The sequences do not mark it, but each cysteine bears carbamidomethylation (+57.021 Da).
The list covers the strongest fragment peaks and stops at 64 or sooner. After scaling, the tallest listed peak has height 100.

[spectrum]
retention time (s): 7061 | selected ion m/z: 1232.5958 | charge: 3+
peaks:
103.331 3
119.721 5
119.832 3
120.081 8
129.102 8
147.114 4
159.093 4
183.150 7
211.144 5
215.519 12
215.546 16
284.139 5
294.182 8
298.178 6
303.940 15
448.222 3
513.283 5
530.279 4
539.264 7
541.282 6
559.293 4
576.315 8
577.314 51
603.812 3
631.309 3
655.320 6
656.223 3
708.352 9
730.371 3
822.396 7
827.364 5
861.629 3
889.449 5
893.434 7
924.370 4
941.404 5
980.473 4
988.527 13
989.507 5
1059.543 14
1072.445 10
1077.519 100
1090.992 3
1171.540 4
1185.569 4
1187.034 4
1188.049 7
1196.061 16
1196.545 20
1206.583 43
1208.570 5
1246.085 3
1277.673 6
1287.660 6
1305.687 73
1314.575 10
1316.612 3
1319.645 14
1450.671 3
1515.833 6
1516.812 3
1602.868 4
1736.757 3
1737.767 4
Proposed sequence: KIGYNPDTVAFVPISGWNGDNMLEPSANMPWFK (prob. 99%)
Modifications: none
Monoisotopic mass: 3694.7589 Da
Error: +1.8 ppm
Explained intensity: 75%
Cleavages seen: 20 of 32
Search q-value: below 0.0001
Protein match: Elongation factor 1-alpha 1 (Eef1a1, P10126)
Protein positions: 180-212
Organism: Mus musculus
Fragment annotation: {"120.081": "imm F", "129.102": "y1-H2O", "147.114": "y1", "159.093": "imm W", "183.150": "internal PI-CO", "211.144": "internal PI", "284.139": "internal PW", "294.182": "y2", "298.178": "internal PIS", "448.222": "internal IGYN", "530.279": "b10²⁺", "539.264": "y9²⁺", "541.282": "internal PISGW", "559.293": "b5-NH3", "576.315": "b5", "577.314": "y4", "603.812": "b11²⁺", "631.309": "internal PDTVAF", "655.320": "internal PISGWN", "708.352": "y5", "822.396": "y6", "889.449": "b8", "893.434": "y7", "980.473": "y8", "988.527": "b9", "1059.543": "b10", "1077.519": "y9", "1090.992": "y19²⁺", "1187.034": "y21-H2O²⁺", "1196.061": "y21²⁺", "1206.583": "y10", "1287.660": "b12-H2O", "1305.687": "b12", "1319.645": "y11", "1450.671": "y12", "1515.833": "b14", "1602.868": "b15", "1736.757": "y15", "1737.767": "y15 isotope"}

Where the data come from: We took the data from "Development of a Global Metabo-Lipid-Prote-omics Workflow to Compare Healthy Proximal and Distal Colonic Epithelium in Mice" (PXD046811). Sample source (organism): Mus musculus. Peptides were generated by digestion with trypsin. The instrument in this experiment was Q Exactive HF-X; ions were fragmented by HCD.